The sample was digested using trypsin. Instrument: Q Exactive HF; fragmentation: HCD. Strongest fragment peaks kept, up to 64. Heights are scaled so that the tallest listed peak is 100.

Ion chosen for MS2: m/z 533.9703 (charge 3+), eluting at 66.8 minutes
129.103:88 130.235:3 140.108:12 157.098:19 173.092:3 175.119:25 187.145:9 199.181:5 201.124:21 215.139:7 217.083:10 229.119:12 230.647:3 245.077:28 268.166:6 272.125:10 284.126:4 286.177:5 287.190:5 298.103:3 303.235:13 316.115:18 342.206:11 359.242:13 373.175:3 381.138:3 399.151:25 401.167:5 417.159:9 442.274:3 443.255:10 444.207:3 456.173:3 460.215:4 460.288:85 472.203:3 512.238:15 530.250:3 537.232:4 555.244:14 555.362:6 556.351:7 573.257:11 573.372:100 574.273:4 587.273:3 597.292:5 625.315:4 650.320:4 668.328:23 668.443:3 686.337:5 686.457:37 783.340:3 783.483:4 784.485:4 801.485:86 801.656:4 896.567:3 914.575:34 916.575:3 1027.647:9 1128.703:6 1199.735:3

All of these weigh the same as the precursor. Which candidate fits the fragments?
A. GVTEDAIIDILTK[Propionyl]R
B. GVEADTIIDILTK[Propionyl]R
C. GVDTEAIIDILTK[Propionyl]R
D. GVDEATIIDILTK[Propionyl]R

Pick D, GVDEATIIDILTK[Propionyl]R. Matching the b and y ions to the spectrum gives 13 for A, 15 for B, 15 for C and 18 for D.

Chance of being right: 90%
Annotated peaks:
mz,ion
129.103,a2
157.098,b2
173.092,internal AT
175.119,y1
187.145,internal TI-CO
201.124,internal ID-CO
215.139,internal TI
217.083,internal DE-CO
229.119,internal ID
230.647,y3++
245.077,internal DE
268.166,internal TK[Propionyl]-H2O
272.125,b3
286.177,internal TK[Propionyl]
287.190,y4++
298.103,internal DEA-H2O
316.115,internal DEA
342.206,internal IID
359.242,y2
373.175,a4
401.167,b4
417.159,internal DEAT
442.274,y3-H2O
444.207,a5
460.288,y3
472.203,b5
555.244,b6-H2O
555.362,y4-H2O
556.351,y4-NH3
573.257,b6
573.372,y4
668.328,b7-H2O
668.443,y5-H2O
686.337,b7
686.457,y5
801.485,y6
914.575,y7
1027.647,y8
1128.703,y9
1199.735,y10